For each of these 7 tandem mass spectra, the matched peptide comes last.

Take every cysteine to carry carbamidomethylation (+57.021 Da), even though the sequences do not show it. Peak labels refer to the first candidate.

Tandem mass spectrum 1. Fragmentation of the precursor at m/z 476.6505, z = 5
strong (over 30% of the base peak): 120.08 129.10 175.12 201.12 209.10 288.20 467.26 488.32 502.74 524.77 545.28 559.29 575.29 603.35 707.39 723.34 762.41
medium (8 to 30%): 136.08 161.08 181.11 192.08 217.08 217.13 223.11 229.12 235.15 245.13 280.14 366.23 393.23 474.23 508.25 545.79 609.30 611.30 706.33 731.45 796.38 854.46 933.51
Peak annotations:
  175.12 y1 +R
  288.20 y2 +L
  488.32 y4 +SI
  603.35 y5 +D
  731.45 y6 +K
  366.23 y6^2
  933.51 y8 +SD
  467.26 y8^2
  524.77 y9^2 +D
  575.29 y10^2 +T
  209.10 b2 +AH
  280.14 b3 +A
  611.30 b6 +SML
  474.23 b9^2 +AHQ
  502.74 b10^2 +G
  559.29 b11^2 +L
  181.11 a2
  201.12 internal SI
  217.08 internal TD
Top candidate: AHASMLAHQGLITDSDKDSILR
Reliability: confident
PTMs: none | Molecular formula: C100H167N31O34S | Neutral mass: 2378.216 Da

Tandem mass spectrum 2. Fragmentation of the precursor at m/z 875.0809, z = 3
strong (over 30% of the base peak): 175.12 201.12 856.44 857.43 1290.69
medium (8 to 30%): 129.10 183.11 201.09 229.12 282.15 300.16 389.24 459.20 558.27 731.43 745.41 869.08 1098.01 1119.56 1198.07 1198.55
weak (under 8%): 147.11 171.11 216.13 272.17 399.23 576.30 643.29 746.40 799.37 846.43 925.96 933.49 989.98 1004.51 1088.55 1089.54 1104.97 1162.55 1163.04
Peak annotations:
  147.11 y1 +K
  389.24 y3 +LE
  731.43 y7
  933.49 y9 +SD
  1004.51 y10 +A
  1119.56 y11 +D
  989.98 y18^2
  1098.01 y20^2 +SE
  1162.55 y21^2 +E
  1198.07 y22^2 +A
  229.12 b2 +EV
  300.16 b3 +A
  129.10 y1-H2O
  282.15 b3-H2O
  201.12 a2
  869.08 precursor-H2O^3
Top candidate: EVAESEEEKEESKDASDTAGLLEK
Reliability: fairly confident
PTMs: none | Molecular formula: C107H175N27O49 | Neutral mass: 2622.221 Da

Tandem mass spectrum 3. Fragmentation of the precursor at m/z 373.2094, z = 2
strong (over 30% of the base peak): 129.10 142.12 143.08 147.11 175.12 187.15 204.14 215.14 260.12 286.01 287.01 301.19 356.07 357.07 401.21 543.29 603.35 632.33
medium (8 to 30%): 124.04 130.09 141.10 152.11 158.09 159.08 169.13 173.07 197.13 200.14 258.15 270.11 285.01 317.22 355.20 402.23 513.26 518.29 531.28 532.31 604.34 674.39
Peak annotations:
  147.11 y1 +K
  204.14 y2 +G
  301.19 y3 +P
  402.23 y4 +T
  531.28 y5 +E
  632.33 y6 +T
  215.14 b2 +IT
  129.10 y1-H2O
  130.09 y1-NH3
  513.26 y5-H2O
  197.13 b2-H2O
  187.15 a2
Top candidate: ITETPGK
Reliability: confident
PTMs: none | Molecular formula: C32H56N8O12 | Neutral mass: 744.404 Da

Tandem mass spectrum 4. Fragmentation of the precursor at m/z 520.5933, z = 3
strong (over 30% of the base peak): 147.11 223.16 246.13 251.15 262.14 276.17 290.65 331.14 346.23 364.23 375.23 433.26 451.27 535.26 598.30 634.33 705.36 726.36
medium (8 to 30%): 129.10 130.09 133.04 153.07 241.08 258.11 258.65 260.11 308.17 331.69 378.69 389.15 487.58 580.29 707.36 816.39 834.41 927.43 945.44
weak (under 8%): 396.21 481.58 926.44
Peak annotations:
  147.11 y1 +K
  262.14 y2 +D
  375.23 y3 +I
  535.26 y4 +C
  634.33 y5 +V
  705.36 y6 +A
  834.41 y7 +E
  251.15 b2 +HL
  364.23 b3 +L
  451.27 b4 +S
  598.30 b5 +M(+15.99)
  726.36 b6 +Q
  926.44 b8 +EA
  129.10 y1-H2O
  130.09 y1-NH3
  945.44 y8-NH3
  346.23 b3-H2O
  433.26 b4-H2O
  580.29 b5-H2O
  290.65 b5-H2O^2
  223.16 a2
  258.11 internal QE
  260.11 internal VC
  331.14 internal AVC
  389.15 internal CID
  133.04 C(cam) immonium
Top candidate: HLLSM(+15.99)QEAVCIDK
Reliability: confident
PTMs: oxidation on M5 | Molecular formula: C65H110N18O22S2 | Neutral mass: 1558.758 Da

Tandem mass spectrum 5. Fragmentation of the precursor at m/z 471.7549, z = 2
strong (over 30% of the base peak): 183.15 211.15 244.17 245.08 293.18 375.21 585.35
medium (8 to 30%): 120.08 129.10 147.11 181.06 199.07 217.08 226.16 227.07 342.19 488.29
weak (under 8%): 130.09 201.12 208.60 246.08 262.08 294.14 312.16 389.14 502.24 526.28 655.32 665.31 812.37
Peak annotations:
  147.11 y1 +K
  244.17 y2 +P
  375.21 y3 +M
  488.29 y4 +I
  585.35 y5 +P
  293.18 y5^2
  245.08 b2 +ED
  129.10 y1-H2O
  130.09 y1-NH3
  226.16 y2-H2O
  227.07 b2-H2O
  217.08 a2
  183.15 internal IP-CO
  211.15 internal IP
  342.19 internal PIM
Top candidate: EDIPIMPK
Reliability: confident
PTMs: none | Molecular formula: C42H71N9O13S | Neutral mass: 941.495 Da

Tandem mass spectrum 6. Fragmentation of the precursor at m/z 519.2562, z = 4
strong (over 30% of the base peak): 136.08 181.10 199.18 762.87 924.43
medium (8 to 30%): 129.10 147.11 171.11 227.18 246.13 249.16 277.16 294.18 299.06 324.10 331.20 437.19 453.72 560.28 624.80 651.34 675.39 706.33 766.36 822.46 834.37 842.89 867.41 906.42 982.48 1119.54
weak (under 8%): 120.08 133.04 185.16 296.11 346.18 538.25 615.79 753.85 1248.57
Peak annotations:
  147.11 y1 +K
  331.20 y3 +PS
  675.39 y6 +STR
  822.46 y7 +F
  982.48 y8 +C
  1119.54 y9 +H
  560.28 y9^2
  1248.57 y10 +E
  624.80 y10^2
  706.33 y11^2 +Y
  762.87 y12^2 +L
  842.89 y13^2 +C
  924.43 y14^2 +Y
  227.18 b2 +II
  129.10 y1-H2O
  615.79 y10-H2O^2
  753.85 y12-H2O^2
  834.37 y13-NH3^2
  199.18 a2
  249.16 internal IY-CO
  277.16 internal IY
  296.11 internal YC-CO
  324.10 internal YC
  437.19 internal IYC
  120.08 F immonium
  133.04 C(cam) immonium
  136.08 Y immonium
Top candidate: IIYCLYEHCFSTRPSK
Reliability: confident
PTMs: only the fixed ones | Molecular formula: C93H140N24O26S2 | Neutral mass: 2072.996 Da

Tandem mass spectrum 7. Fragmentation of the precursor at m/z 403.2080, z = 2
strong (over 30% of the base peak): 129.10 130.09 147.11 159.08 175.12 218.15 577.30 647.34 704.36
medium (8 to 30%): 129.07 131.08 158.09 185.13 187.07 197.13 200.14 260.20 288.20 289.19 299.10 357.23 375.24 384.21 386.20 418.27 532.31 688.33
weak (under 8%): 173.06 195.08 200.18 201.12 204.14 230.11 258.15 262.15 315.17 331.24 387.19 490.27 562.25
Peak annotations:
  147.11 y1 +K
  218.15 y2 +A
  331.24 y3 +L
  418.27 y4 +S
  532.31 y5 +N
  647.34 y6 +D
  704.36 y7 +G
  159.08 b2 +TG
  129.10 y1-H2O
  130.09 y1-NH3
  200.14 y2-H2O
  201.12 y2-NH3
  258.15 y5-NH3^2
  315.17 y6-H2O^2
  131.08 a2
  173.06 internal GD
  185.13 internal LA
  386.20 internal NSLA
Top candidate: TGDNSLAK
Reliability: confident
PTMs: none | Molecular formula: C32H56N10O14 | Neutral mass: 804.401 Da

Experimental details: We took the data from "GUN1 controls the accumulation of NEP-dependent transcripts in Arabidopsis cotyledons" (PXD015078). The sample was sourced from Arabidopsis thaliana. The peptides come from proteins digested with trypsin. Instrument of acquisition: Q Exactive.